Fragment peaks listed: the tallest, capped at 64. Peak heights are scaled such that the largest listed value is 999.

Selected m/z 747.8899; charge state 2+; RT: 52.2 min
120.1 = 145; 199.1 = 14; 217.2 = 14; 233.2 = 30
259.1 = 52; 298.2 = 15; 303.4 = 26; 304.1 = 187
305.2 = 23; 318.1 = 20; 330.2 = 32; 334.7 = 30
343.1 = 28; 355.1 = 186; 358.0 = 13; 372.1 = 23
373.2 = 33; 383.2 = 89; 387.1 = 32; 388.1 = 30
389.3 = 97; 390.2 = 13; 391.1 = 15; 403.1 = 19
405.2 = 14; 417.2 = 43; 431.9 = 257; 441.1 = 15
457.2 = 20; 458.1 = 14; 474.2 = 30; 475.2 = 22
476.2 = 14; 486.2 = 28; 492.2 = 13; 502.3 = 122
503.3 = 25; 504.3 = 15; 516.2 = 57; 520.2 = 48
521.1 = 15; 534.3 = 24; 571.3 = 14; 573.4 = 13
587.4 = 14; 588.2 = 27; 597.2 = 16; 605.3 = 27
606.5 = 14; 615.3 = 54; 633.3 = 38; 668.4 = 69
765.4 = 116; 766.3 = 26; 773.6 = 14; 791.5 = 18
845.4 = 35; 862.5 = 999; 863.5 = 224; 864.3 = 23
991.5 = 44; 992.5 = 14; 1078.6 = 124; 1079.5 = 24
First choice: VGFISEPPPGGNPRA
P(correct): 99%
Runners-up: nothing close
Modifications: none; Formula: C67H103N19O20; Mass error: +1.7 ppm; Cleavages seen: 9 of 14; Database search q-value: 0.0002; Precursor neutral mass: 1493.765 Da
Fragment matches: 343.1 y3, 457.2 y4, 571.3 y6, 668.4 y7, 334.7 y7^2, 765.4 y8, 383.2 y8^2, 862.5 y9, 431.9 y9^2, 991.5 y10, 1078.6 y11, 304.1 b3, 417.2 b4, 633.3 b6, 845.4 y9-NH3, 486.2 b5-H2O, 615.3 b6-H2O, 389.3 a4, 605.3 a6, 120.1 F immonium, 766.3 y8 isotope, 863.5 y9 isotope, 992.5 y10 isotope, 1079.5 y11 isotope

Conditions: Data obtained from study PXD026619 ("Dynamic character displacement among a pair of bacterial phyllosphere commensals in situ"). Organisms in this study: Rhizobium sp. Leaf68 and Sphingomonas sp. Leaf257. Protease used: trypsin. Instrument: Orbitrap Fusion, HCD. Fragment m/z values are accurate only to about 0.5.